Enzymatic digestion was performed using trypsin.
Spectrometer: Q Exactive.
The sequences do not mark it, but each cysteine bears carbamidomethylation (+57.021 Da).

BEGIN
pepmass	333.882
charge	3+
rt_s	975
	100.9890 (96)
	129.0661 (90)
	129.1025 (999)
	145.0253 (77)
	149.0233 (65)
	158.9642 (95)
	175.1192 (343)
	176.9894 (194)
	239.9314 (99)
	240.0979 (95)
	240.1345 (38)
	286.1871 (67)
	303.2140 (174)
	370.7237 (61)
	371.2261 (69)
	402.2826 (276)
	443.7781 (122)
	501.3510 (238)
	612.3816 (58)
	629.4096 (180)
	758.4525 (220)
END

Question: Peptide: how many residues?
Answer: Peptide length = 8 residues.

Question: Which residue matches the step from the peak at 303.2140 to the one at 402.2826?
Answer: The match is valine (V): gap 99.0686, residue mass 99.0684.

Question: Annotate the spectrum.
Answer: 175.1192 = y1; 286.1871 = y2-NH3; 303.2140 = y2; 370.7237 = y6-H2O++; 371.2261 = b3; 402.2826 = y3; 443.7781 = y7++; 501.3510 = y4; 612.3816 = y5-NH3; 629.4096 = y5; 758.4525 = y6

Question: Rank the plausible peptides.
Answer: LKEQVVKR
Assignment confidence: high

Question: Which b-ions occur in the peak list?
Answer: b3.

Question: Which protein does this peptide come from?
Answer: Aldo-keto reductase family 1 member B1 (AKR1B1, A0A3Q2HCD2), residues 96 to 103 (shared; other genes: 1).